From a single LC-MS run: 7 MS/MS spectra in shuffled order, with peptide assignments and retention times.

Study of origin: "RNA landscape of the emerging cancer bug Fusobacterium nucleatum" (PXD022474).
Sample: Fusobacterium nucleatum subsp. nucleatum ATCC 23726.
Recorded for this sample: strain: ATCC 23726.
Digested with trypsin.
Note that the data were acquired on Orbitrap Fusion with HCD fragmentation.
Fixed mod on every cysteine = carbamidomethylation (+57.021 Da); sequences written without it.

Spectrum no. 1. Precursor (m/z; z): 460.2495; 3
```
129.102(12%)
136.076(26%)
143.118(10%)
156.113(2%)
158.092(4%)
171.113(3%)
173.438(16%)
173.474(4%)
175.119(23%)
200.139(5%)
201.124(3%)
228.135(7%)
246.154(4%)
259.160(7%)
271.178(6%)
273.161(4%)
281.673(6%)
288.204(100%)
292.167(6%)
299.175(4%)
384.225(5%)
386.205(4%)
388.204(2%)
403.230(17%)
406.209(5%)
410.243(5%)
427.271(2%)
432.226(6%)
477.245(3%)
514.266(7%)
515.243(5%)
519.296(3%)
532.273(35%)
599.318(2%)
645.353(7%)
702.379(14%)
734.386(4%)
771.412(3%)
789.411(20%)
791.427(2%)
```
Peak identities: 175.12 (y1 +R) | 288.20 (y2 +I) | 403.23 (y3 +D) | 532.27 (y4 +E) | 645.35 (y5 +L) | 702.38 (y6 +G) | 789.41 (y7 +S) | 292.17 (b2 +YK) | 406.21 (b3 +N) | 519.30 (b4 +L) | 734.39 (b7 +ASG) | 158.09 (y1-NH3) | 271.18 (y2-NH3) | 386.21 (y3-NH3) | 514.27 (y4-H2O) | 515.24 (y4-NH3) | 143.12 (internal-GL-CO) | 171.11 (internal-GL) | 200.14 (internal-NL-CO) | 228.14 (internal-NL) | 299.18 (internal-NLA) | 136.08 (immonium Y)
Plausible peptides: {"YKNLASGLEDIR": "high"}
RT (min): 26.1

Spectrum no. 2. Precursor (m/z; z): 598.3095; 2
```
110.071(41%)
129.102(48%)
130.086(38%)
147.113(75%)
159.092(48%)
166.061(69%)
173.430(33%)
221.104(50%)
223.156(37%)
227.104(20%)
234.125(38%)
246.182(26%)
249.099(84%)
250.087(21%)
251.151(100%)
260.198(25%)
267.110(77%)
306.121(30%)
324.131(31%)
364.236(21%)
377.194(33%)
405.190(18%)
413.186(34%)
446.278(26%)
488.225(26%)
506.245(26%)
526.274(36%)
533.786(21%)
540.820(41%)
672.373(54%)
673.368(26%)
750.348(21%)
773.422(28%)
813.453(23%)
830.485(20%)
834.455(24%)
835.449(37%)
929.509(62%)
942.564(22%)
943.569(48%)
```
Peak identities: 147.11 (y1 +K) | 260.20 (y2 +I) | 446.28 (y3 +W) | 672.37 (y5 +PE) | 773.42 (y6 +T) | 929.51 (y8 +GV) | 533.79 (y9++ +H) | 267.11 (b2 +EH) | 324.13 (b3 +G) | 750.35 (b7) | 129.10 (y1-H2O) | 130.09 (y1-NH3) | 249.10 (b2-H2O) | 306.12 (b3-H2O) | 405.19 (b4-H2O) | 227.10 (internal-PE) | 413.19 (internal-PEW) | 110.07 (immonium H) | 159.09 (immonium W)
Plausible peptides: {"EHGVTPEWIK": "high"}
RT (min): 24.9

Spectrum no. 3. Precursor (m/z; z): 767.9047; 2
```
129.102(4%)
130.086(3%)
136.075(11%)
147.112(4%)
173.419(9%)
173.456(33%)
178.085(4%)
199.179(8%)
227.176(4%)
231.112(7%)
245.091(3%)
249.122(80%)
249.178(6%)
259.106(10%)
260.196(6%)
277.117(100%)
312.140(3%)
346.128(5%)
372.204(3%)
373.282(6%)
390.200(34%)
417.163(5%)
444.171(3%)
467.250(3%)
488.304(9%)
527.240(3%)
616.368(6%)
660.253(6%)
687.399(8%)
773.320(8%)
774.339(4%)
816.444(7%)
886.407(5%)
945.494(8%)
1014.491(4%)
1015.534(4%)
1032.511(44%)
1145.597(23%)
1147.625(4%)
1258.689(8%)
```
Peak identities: 147.11 (y1 +K) | 260.20 (y2 +L) | 373.28 (y3 +L) | 488.30 (y4 +D) | 616.37 (y5 +Q) | 687.40 (y6 +A) | 816.44 (y7 +E) | 945.49 (y8 +E) | 1032.51 (y9 +S) | 1145.60 (y10 +I) | 1258.69 (y11 +L) | 277.12 (b2 +[+42.0106]-AY) | 390.20 (b3 +L) | 129.10 (y1-H2O) | 130.09 (y1-NH3) | 1014.49 (y9-H2O) | 259.11 (b2-H2O) | 249.12 (a2) | 199.18 (internal-LI-CO) | 227.18 (internal-LI) | 417.16 (internal-SEEA) | 444.17 (internal-EAQD) | 136.08 (immonium Y)
Plausible peptides: {"[+42.0106]-AYLISEEAQDLLK": "high"}
RT (min): 36.4

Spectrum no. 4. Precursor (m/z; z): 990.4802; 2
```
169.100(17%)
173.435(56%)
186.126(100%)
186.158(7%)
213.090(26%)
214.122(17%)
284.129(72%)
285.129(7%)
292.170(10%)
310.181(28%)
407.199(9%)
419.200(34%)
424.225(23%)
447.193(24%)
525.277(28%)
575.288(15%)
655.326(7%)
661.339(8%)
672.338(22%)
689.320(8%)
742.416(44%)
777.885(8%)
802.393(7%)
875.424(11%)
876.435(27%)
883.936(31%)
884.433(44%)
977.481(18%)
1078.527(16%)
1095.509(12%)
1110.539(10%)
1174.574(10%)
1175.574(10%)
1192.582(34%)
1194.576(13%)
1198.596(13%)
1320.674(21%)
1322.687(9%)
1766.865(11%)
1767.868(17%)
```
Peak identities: 310.18 (y2 +YK) | 424.23 (y3 +N) | 525.28 (y4 +T) | 672.34 (y5 +F) | 876.44 (y7 +GF) | 977.48 (y8 +T) | 1078.53 (y9 +T) | 1192.58 (y10 +N) | 1320.67 (y11 +K) | 777.89 (y13++ +AY) | 1766.87 (y15 +PD) | 883.94 (y15++) | 214.12 (b2 +NV) | 292.17 (y2-H2O) | 407.20 (y3-NH3) | 655.33 (y5-NH3) | 802.39 (y6-NH3) | 1174.57 (y10-H2O) | 875.42 (y15-NH3++) | 884.43 (b8-H2O) | 186.13 (a2) | 213.09 (internal-PD) | 284.13 (internal-PDA) | 447.19 (internal-PDAY) | 575.29 (internal-PDAYK) | 1175.57 (y10-H2O iso1) | 1767.87 (y15 iso1)
Plausible peptides: {"NVPDAYKNTTGFFTNYK": "high"}
RT (min): 28.1

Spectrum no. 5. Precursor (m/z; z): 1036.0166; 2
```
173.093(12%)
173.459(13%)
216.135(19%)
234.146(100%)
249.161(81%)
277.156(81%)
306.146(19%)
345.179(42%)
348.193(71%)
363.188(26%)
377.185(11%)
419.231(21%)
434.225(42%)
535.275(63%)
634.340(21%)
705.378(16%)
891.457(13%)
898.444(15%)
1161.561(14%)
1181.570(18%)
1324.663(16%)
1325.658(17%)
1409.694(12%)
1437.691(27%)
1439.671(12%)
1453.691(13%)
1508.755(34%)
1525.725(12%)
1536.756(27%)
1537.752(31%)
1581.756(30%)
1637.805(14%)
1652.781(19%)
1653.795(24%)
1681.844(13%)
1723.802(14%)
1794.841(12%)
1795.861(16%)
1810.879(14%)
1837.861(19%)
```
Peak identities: 234.15 (y2 +SK) | 363.19 (y3 +E) | 434.23 (y4 +A) | 535.28 (y5 +T) | 634.34 (y6 +V) | 705.38 (y7 +A) | 891.46 (y8 +W) | 1324.66 (y11 +YRN) | 1453.69 (y12 +E) | 1581.76 (y14 +GA) | 1652.78 (y15 +A) | 277.16 (b2 +LY) | 348.19 (b3 +A) | 419.23 (b4 +A) | 1437.69 (b13) | 1536.76 (b14 +V) | 1637.81 (b15 +T) | 1837.86 (b17 +AE) | 216.14 (y2-H2O) | 345.18 (y3-H2O) | 249.16 (a2) | 1409.69 (a13) | 1508.76 (a14) | 173.09 (internal-TA) | 306.15 (internal-YAA) | 377.19 (internal-YAAA) | 1325.66 (y11 iso1) | 1537.75 (b14 iso1) | 1653.80 (y15 iso1)
Plausible peptides: {"LYAAAGAEYRNWAVTAESK": "high"}
RT (min): 27.2

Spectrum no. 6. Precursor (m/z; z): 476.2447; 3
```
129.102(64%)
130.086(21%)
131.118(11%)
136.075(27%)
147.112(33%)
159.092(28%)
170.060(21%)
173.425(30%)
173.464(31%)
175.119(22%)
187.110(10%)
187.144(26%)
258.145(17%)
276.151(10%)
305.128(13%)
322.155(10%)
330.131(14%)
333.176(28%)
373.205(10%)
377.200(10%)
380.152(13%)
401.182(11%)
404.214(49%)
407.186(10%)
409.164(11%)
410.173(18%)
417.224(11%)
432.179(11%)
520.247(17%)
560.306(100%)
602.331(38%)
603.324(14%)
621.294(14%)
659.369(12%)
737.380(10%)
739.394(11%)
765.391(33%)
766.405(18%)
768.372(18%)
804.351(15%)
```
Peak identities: 147.11 (y1 +K) | 276.15 (y2 +E) | 333.18 (y3 +G) | 404.21 (y4 +A) | 560.31 (y6 +GV) | 659.37 (y7 +V) | 407.19 (b3 +YKD) | 621.29 (b5 +VD) | 129.10 (y1-H2O) | 130.09 (y1-NH3) | 258.15 (y2-H2O) | 330.13 (internal-DVD) | 136.08 (immonium Y)
Plausible peptides: {"YKDVDFVGVAGEK": "high"}
RT (min): 25.0

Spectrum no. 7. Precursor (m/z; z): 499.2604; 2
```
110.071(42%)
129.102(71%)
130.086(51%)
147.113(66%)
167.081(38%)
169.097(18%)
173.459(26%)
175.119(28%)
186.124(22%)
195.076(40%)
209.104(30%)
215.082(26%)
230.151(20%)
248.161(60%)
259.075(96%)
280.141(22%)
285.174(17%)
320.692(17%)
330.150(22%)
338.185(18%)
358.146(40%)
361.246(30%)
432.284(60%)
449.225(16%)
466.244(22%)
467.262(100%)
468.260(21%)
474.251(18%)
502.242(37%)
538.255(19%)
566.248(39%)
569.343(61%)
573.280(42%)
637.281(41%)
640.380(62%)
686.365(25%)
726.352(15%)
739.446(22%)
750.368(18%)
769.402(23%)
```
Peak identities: 147.11 (y1 +K) | 248.16 (y2 +T) | 361.25 (y3 +L) | 432.28 (y4 +A) | 569.34 (y5 +H) | 285.17 (y5++) | 640.38 (y6 +A) | 320.69 (y6++) | 739.45 (y7 +V) | 259.08 (b2 +[-17.0265]-QM[+15.9949]) | 358.15 (b3 +V) | 566.25 (b5 +AH) | 637.28 (b6 +A) | 750.37 (b7 +L) | 129.10 (y1-H2O) | 130.09 (y1-NH3) | 230.15 (y2-H2O) | 195.08 (b2-CH4SO) | 502.24 (b5-CH4SO) | 573.28 (b6-CH4SO) | 686.37 (b7-CH4SO) | 330.15 (a3) | 467.26 (precursor-CH4SO++) | 209.10 (internal-AH) | 280.14 (internal-AHA) | 110.07 (immonium H)
Plausible peptides: {"[-17.0265]-QM[+15.9949]VAHALTK": "high"}
RT (min): 21.0